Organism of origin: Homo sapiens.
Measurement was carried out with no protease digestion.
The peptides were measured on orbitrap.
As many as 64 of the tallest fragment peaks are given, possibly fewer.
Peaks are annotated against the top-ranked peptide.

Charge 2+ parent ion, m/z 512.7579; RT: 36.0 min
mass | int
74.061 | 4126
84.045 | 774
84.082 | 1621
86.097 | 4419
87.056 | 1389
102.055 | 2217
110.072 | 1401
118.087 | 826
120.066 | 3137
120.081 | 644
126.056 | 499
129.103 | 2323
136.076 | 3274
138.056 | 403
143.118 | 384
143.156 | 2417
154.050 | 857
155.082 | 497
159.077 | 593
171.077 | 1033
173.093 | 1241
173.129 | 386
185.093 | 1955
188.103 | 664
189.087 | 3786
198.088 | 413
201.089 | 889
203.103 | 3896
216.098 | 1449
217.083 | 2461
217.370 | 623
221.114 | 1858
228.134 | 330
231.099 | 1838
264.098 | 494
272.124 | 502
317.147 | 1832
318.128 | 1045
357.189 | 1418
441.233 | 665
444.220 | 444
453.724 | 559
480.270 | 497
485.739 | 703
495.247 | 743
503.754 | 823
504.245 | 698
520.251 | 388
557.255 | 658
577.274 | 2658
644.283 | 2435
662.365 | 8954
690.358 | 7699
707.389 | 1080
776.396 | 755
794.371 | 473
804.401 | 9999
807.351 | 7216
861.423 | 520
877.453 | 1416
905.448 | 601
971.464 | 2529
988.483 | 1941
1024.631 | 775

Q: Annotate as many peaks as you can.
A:
mz,ion
120.066,y1 +T
221.114,y2 +T
201.089,b2 +AE
357.189,b3 +R
520.251,b4 +Y
577.274,b5 +G
690.358,b6 +I
804.401,b7 +N
905.448,b8 +T
102.055,y1-H2O
203.103,y2-H2O
317.147,y3-H2O
318.128,y3-NH3
444.220,b8-H2O++
173.093,a2
662.365,a6
877.453,a8
503.754,precursor-H2O++
504.245,precursor-NH3++
188.103,int(NT-CO)
198.088,int(NT-H2O)
216.098,int(NT)
228.134,int(IN)
74.061,imm(T)
84.045,imm(E-H2O)
86.097,imm(L/I)
87.056,imm(N)
136.076,imm(Y)

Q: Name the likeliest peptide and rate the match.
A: AERYGINTT
Estimated confidence: high

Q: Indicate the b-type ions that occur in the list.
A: b2, b3, b4, b5, b6, b7 and b8.